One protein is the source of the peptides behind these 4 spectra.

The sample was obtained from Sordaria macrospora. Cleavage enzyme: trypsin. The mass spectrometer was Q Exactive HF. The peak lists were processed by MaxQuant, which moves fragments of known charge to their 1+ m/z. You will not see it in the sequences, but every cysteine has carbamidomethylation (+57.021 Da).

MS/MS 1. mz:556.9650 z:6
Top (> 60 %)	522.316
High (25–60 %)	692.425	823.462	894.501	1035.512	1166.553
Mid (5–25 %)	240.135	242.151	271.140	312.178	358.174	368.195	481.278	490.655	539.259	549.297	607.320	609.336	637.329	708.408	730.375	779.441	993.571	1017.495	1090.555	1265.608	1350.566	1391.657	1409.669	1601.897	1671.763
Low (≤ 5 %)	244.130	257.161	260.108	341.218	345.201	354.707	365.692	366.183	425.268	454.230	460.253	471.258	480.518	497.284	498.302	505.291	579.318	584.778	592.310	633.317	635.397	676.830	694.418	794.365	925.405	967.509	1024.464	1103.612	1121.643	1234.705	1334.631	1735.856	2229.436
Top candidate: LQVEHPTTEMVSGVNLPAAQLQVAMGIPLHR
P(correct): 99%
Interpreted peaks: 240.14: internal-PAA | 242.15: b2 | 244.13: internal-VSG | 260.11: internal-AMG | 271.14: internal-GVN | 312.18: y2 | 341.22: b3 | 358.17: internal-SGVN | 368.20: internal-PAAQ | 425.27: y3 | 481.28: internal-PAAQL | 497.28: y9++ | 505.29: y4-NH3 | 522.32: y4 | 607.32: b5 | 609.34: y11-NH3++ | 633.32: b11++ | 635.40: y5 | 676.83: b12++ | 692.43: y6 | 823.46: y7 | 894.50: y8 | 993.57: y9 | 1017.50: b9-H2O | 1035.51: b9 | 1121.64: y10 | 1166.55: b10 | 1234.71: y11 | 1265.61: b11 | 1334.63: b12-H2O | 1391.66: b13-H2O | 1409.67: b13 | 1601.90: y15 | 1735.86: b16

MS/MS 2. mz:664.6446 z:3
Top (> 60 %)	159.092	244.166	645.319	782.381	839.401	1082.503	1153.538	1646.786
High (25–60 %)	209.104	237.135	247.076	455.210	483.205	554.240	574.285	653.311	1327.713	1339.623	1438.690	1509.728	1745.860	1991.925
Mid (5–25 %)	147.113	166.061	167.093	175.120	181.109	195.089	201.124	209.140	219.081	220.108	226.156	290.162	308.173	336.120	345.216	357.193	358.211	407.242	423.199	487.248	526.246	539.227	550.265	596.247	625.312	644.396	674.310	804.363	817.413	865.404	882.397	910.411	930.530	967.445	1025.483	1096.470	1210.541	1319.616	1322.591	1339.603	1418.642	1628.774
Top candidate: MDVHAVWAGWGHASENPK
P(correct): 99%
Interpreted peaks: 147.11: y1 | 159.09: imm W | 167.09: internal-GH-CO | 181.11: internal-HA-CO | 195.09: internal-GH | 209.10: internal-HA | 209.14: internal-VH-CO | 219.08: a2 | 226.16: y2-H2O | 237.14: internal-VH | 244.17: y2 | 247.08: b2 | 308.17: internal-VHA | 357.19: internal-AVW | 358.21: y3 | 407.24: internal-VHAV | 423.20: internal-DVHA | 455.21: a4 | 483.21: b4 | 487.25: y4 | 526.25: a5 | 554.24: b5 | 574.29: y5 | 625.31: a6 | 645.32: y6 | 653.31: b6 | 674.31: b12++ | 782.38: y7 | 839.40: b7 | 967.45: b9 | 1025.48: y9 | 1082.50: y10 | 1153.54: b10 | 1210.54: b11 | 1322.59: y12-NH3 | 1339.62: y12 | 1418.64: b13 | 1438.69: y13 | 1509.73: y14 | 1628.77: y15-H2O | 1646.79: y15 | 1745.86: y16 | 1991.93: prec

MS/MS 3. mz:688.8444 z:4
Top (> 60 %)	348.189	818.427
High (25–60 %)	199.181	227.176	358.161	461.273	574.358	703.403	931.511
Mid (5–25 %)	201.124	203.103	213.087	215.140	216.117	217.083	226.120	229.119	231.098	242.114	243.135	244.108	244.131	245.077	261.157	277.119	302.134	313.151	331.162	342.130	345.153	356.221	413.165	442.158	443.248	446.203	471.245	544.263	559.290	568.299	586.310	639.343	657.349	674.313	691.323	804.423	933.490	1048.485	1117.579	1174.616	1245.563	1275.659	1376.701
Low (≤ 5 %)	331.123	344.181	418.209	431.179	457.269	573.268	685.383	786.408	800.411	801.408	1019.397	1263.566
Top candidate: LLETEAFEDNTITTGWLDELISNK
P(correct): 99%
Interpreted peaks: 199.18: a2 | 201.12: internal-IS | 203.10: internal-TT | 213.09: internal-ET-H2O | 215.14: internal-TI | 217.08: internal-ED-CO | 227.18: b2 | 229.12: internal-LD | 231.10: internal-ET | 243.14: internal-LE | 244.11: internal-GW | 244.13: y2-NH3 | 245.08: internal-ED | 261.16: y2 | 277.12: internal-FE | 302.13: internal-TEA | 331.12: internal-DNT | 331.16: y3-NH3 | 344.18: internal-LET | 348.19: y3 | 356.22: b3 | 358.16: internal-LDE | 431.18: internal-ETEA | 443.25: internal-ELIS | 446.20: internal-TTGW | 457.27: b4 | 461.27: y4 | 471.25: internal-LDEL | 568.30: b5-H2O | 574.36: y5 | 586.31: b5 | 639.34: b6-H2O | 657.35: b6 | 685.38: y6-H2O | 703.40: y6 | 786.41: b7-H2O | 800.41: y7-H2O | 801.41: y7-NH3 | 804.42: b7 | 818.43: y7 | 931.51: y8 | 1048.49: b9 | 1117.58: y9 | 1174.62: y10 | 1245.56: b11-H2O | 1263.57: b11 | 1275.66: y11 | 1376.70: y12

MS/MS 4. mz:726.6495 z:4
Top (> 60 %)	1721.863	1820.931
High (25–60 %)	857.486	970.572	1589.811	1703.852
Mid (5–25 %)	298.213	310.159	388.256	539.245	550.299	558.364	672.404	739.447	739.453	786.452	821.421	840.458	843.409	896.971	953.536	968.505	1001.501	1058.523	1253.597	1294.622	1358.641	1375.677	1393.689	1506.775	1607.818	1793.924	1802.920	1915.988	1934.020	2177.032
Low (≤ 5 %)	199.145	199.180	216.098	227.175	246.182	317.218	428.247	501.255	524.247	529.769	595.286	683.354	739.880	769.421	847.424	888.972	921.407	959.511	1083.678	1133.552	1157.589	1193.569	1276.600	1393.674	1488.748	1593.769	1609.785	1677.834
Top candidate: VKDFVASHDGHTVITNVLIANNGIAAVK
P(correct): 99%
Interpreted peaks: 199.18: internal-LI-CO | 216.10: internal-TN | 227.18: internal-LI | 246.18: y2 | 298.21: internal-LIA | 317.22: y3 | 388.26: y4 | 558.36: y6 | 672.40: y7 | 769.42: y8-NH3 | 786.45: y8 | 840.46: y9-NH3 | 857.49: y9 | 953.54: y10-NH3 | 970.57: y10 | 1193.57: b11 | 1276.60: b12-H2O | 1294.62: b12 | 1375.68: b13-H2O | 1393.69: b13 | 1506.78: b14 | 1589.81: b15-H2O | 1607.82: b15 | 1703.85: b16-H2O | 1721.86: b16 | 1802.92: b17-H2O | 1820.93: b17 | 1934.02: b18

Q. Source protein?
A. Biotin carboxylase (SMACR_09567, A0A8S8ZG96).